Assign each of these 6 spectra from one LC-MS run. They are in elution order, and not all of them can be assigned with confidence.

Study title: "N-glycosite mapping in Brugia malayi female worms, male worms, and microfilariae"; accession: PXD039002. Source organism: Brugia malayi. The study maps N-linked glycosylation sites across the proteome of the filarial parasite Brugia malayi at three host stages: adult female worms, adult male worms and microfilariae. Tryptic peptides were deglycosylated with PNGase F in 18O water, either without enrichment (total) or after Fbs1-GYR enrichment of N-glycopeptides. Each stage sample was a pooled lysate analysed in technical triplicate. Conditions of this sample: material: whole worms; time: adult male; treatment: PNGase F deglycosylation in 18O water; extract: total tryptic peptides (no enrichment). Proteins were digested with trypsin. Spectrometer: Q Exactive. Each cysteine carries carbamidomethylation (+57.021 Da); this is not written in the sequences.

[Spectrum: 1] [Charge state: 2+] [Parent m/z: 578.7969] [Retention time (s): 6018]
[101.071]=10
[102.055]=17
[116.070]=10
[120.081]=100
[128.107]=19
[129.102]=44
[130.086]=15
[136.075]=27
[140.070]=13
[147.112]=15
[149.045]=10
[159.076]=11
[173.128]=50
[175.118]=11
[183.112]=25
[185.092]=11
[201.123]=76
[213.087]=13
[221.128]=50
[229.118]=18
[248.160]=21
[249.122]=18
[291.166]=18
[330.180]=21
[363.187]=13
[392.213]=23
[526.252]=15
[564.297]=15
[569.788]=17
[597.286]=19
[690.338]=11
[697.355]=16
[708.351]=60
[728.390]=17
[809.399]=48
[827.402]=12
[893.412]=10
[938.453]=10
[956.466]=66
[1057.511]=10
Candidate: VTFTGSTATGSK
Match probability: 99%
Fragment annotation:
ion	m/z
Imm-F	120.081
b2	201.123
y10	956.466
y8	708.351
a2	173.128
int. TF-CO	221.128
y9	809.399
y1-H2O	129.102
b2-H2O	183.112
y4	392.213
b3-H2O	330.180
int. TF	249.122
y3	291.166
p-H2O²⁺	569.788
y1-NH3	130.086
y1	147.112
y6	564.297
int. TG	159.076
y8-H2O	690.338
y11	1057.511
y10-H2O	938.453

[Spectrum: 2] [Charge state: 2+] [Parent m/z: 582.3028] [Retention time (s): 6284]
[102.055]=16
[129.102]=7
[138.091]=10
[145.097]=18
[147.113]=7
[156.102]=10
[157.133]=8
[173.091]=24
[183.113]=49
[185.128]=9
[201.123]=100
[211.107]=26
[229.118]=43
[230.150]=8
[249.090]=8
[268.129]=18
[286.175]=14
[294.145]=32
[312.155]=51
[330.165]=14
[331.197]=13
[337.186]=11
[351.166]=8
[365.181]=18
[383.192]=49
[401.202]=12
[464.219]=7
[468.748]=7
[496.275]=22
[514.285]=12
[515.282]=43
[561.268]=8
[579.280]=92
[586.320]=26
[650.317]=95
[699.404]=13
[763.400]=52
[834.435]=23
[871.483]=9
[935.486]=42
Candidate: EVTALAPSTM[+15.9949]K
Match probability: 99%
Fragment annotation:
ion	m/z
a2	201.123
y6	650.317
y5	579.280
y7	763.400
b3-H2O	312.155
b4-H2O	383.192
y5-CH4SO	515.282
b2	229.118
y9	935.486
y2	294.145
y6-CH4SO	586.320
b2-H2O	211.107
int. TA	173.091
y8	834.435
b5-H2O	496.275
int. TA-CO	145.097
a1	102.055
b3	330.165
int. TAL	286.175
y7-CH4SO	699.404
y3-CH4SO	331.197
b4	401.202
b5	514.285
y9-CH4SO	871.483
int. AL	185.128
int. AL-CO	157.133
y5-H2O	561.268
int. TM[+15.9949]	249.090
y2-CH4SO	230.150
y1-H2O	129.102
y4-H2O	464.219
y1	147.113

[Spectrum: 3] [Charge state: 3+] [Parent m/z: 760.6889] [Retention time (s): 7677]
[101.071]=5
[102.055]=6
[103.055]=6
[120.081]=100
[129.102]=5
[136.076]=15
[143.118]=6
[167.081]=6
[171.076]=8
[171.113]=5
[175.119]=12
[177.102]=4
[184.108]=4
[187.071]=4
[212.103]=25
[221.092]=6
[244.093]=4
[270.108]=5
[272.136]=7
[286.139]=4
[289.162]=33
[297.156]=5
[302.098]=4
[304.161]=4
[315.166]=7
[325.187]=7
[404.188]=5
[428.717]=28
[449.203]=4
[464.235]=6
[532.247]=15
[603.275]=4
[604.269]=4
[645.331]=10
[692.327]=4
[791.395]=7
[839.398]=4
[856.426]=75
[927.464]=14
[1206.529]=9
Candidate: YGLDATAVGDEGGFAPNIQDNR
Match probability: 99%
Fragment annotation:
ion	m/z
Imm-F	120.081
y7	856.426
y2	289.162
y7²⁺	428.717
int. PN	212.103
y4	532.247
Imm-Y	136.076
y8	927.464
y1	175.119
y5	645.331
b13	1206.529
y2-NH3	272.136
b8	791.395
int. PNI	325.187
int. GL-CO	143.118
y8²⁺	464.235
Imm-E	102.055
b2	221.092
int. GL	171.113
y3	404.188
Imm-Q	101.071
y7-NH3	839.398
b7	692.327
int. DA	187.071
int. GDE	302.098
b6-H2O	603.275
b4	449.203
int. GLD	286.139
int. PN-CO	184.108
int. QD	244.093

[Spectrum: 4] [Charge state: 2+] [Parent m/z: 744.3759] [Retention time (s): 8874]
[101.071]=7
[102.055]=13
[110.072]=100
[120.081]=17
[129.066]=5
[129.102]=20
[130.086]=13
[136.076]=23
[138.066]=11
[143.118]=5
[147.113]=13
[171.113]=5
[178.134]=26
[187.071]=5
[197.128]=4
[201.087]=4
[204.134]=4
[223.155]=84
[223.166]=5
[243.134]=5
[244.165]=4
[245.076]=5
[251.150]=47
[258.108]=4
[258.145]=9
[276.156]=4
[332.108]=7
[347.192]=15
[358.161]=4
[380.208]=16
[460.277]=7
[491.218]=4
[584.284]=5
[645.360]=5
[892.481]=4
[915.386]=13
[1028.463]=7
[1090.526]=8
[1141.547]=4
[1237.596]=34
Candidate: HIFGESDELIAEK
Match probability: 99%
Fragment annotation:
ion	m/z
Imm-H	110.072
a2	223.155
b2	251.150
y11	1237.596
y1-H2O	129.102
Imm-F	120.081
b3-H2O	380.208
y3	347.192
y1	147.113
Imm-E	102.055
b8	915.386
y1-NH3	130.086
y2-H2O	258.145
y10	1090.526
y4	460.277
b9	1028.463
int. ESD	332.108
int. DE	245.076
int. GE	187.071
int. EL	243.134
b5	584.284
int. AE	201.087
int. DEL	358.161
b10	1141.547
y2	276.156

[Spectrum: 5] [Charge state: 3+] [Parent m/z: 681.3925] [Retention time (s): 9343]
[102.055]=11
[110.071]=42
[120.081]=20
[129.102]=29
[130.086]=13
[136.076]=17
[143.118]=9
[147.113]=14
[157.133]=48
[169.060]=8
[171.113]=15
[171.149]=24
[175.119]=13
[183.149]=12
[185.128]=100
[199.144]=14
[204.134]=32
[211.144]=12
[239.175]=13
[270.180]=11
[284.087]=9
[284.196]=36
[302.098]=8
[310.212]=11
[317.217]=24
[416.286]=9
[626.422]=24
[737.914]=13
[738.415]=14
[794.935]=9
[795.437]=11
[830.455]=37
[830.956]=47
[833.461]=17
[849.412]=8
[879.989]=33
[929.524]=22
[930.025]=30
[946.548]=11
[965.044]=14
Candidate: IAVVANPSHLEAVDPIVLGK
Match probability: 99%
Fragment annotation:
ion	m/z
b2	185.128
a2	157.133
y16²⁺ 13C	830.956
Imm-H	110.071
y16²⁺	830.455
b3	284.196
y17²⁺	879.989
y2	204.134
y18²⁺ 13C	930.025
y1-H2O	129.102
y3	317.217
int. VV-CO	171.149
y6	626.422
y18²⁺	929.524
int. AV	171.113
y19²⁺	965.044
y1	147.113
int. VV	199.144
y14²⁺ 13C	738.415
y14²⁺	737.914
y1-NH3	130.086
int. PI	211.144
int. PI-CO	183.149
int. PIV	310.212
int. AVV	270.180
y15²⁺ 13C	795.437
Imm-E	102.055
y4	416.286
int. AV-CO	143.118
y15²⁺	794.935

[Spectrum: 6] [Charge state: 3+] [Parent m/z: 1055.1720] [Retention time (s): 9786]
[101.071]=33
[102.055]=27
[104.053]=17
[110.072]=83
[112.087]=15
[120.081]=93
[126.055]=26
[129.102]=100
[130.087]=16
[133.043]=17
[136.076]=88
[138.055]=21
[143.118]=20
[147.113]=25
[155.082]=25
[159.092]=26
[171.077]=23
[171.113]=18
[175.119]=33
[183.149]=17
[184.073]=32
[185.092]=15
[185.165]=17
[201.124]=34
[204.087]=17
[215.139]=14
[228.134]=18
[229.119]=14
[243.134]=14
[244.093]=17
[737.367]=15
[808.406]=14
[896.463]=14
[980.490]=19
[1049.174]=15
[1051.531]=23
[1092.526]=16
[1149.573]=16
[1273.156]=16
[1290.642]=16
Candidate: DIKEKLCYVALDFEQEMATAASSSSLEK
Match probability: 60%
Fragment annotation:
ion	m/z
y1-H2O	129.102
Imm-F	120.081
Imm-Y	136.076
a2	201.124
Imm-Q	101.071
Imm-E	102.055
y1	147.113
y11	1051.531
y10	980.490
Imm-M	104.053
Imm-C(cam)	133.043
y1-NH3	130.087
b18²⁺	1092.526
y7	737.367
p-H2O³⁺	1049.174
y8	808.406
b2	229.119